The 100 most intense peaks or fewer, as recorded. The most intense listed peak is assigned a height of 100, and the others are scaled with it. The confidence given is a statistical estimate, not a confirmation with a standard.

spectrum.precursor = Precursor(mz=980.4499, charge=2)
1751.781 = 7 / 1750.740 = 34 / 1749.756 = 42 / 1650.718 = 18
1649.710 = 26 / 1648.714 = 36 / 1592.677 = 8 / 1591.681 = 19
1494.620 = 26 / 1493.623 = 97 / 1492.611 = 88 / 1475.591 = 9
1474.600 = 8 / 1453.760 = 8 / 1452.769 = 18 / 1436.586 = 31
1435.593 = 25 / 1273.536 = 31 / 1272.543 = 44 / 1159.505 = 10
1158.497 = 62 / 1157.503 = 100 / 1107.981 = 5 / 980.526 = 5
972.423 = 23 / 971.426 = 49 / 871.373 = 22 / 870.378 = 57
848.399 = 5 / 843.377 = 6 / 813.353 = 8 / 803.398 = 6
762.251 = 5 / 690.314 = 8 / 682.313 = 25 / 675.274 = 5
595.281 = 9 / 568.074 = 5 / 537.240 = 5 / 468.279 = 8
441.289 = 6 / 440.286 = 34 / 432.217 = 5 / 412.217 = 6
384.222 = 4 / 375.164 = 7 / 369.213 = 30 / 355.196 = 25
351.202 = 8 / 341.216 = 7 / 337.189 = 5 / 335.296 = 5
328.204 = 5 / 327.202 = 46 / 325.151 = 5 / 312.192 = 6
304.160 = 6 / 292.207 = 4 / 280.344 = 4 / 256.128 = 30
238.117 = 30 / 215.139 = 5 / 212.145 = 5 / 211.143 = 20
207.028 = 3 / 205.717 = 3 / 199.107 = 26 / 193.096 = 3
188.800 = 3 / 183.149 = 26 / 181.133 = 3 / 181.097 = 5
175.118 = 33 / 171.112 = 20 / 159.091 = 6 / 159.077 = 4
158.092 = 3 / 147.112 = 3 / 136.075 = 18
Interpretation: LPTGVGYDWTGMSYQER
Posterior probability: 0.99
Elemental formula: C87H126N22O28S
Calculated monoisotopic mass: 1958.8833 Da
Explained intensity: 83%
Measured neutral mass: 1958.885 Da
Residues the ladder does not order: L1-P2
Peaks accounted for: 136.075 -> imm(Y), 158.092 -> y1-NH3+, 159.077 -> internal TG, 159.091 -> imm(W), 171.112 -> internal PT-CO, 175.118 -> y1+, 181.097 -> internal PT-H2O, 183.149 -> a2+, 199.107 -> internal PT, 211.143 -> b2+, 212.145 -> b2+ iso1, 238.117 -> internal PTG-H2O, 256.128 -> internal PTG, 304.160 -> y2+, 312.192 -> b3+, 341.216 -> a4+, 351.202 -> b4-H2O+, 355.196 -> internal PTGV, 369.213 -> b4+, 412.217 -> internal PTGVG, 432.217 -> y3+, 440.286 -> a5+, 441.289 -> a5+ iso1, 468.279 -> b5+, 595.281 -> y4+, 682.313 -> y5+, 803.398 -> b8+, 813.353 -> y6+, 870.378 -> y7+, 971.426 -> y8+, 972.423 -> y8+ iso1, 1157.503 -> y9+, 1158.497 -> y9+ iso1, 1159.505 -> y9+ iso2, 1272.543 -> y10+, 1273.536 -> y10+ iso1, 1435.593 -> y11+, 1436.586 -> y11+ iso1, 1474.600 -> y12-H2O+, 1475.591 -> y12-NH3+, 1492.611 -> y12+, 1493.623 -> y12+ iso1, 1494.620 -> y12+ iso2, 1591.681 -> y13+, 1592.677 -> y13+ iso1, 1648.714 -> y14+, 1649.710 -> y14+ iso1, 1650.718 -> y14+ iso2, 1749.756 -> y15+

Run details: Proteolysis: trypsin. How were the ions fragmented? By HCD.